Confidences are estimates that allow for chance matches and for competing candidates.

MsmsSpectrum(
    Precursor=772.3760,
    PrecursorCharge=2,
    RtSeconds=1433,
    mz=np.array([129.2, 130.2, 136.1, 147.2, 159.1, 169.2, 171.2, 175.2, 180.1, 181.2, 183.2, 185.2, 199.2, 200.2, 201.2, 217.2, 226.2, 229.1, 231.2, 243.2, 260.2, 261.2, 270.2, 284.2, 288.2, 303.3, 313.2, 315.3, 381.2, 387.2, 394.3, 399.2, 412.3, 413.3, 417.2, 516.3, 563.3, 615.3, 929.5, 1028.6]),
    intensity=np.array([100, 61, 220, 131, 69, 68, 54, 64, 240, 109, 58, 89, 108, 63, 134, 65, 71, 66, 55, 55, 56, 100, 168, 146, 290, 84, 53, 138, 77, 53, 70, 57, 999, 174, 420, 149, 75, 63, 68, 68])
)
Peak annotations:
y(1)-H2O	129.2
y(1)	147.2
b(2)-H2O	199.2
y(2)-NH3	201.2
b(2)	217.2
a(3)	260.2
b(3)-H2O	270.2
b(3)	288.2
y(3)	315.3
y(4)-H2O	394.3
b(4)-H2O	399.2
y(4)	412.3
y(4) M+1	413.3
b(4)	417.2
b(5)	516.3
b(6)	615.3
y(9)	929.5
y(10)	1028.6
Proposed sequence: [+42.0106]-SSAEVVESSVDPPAK [firm, 99%]
Cleavages seen: 8 of 14; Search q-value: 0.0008; From protein: E1 ubiquitin-activating enzyme (410958, A0A7M7R561); Protein's organism: Apis mellifera; Order not shown by the fragments: S1-S2, E7-D11, P13-A14

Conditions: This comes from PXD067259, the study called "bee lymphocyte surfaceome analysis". Source species: Apis mellifera. Recorded for this sample: material: hemocytes; extract: cell-surface tryptic shaving peptides. The peptides result from digestion with trypsin. Instrument = Orbitrap Exploris 240; fragmentation = HCD. Fragments were measured at unit resolution, so match them within 0.5 m/z.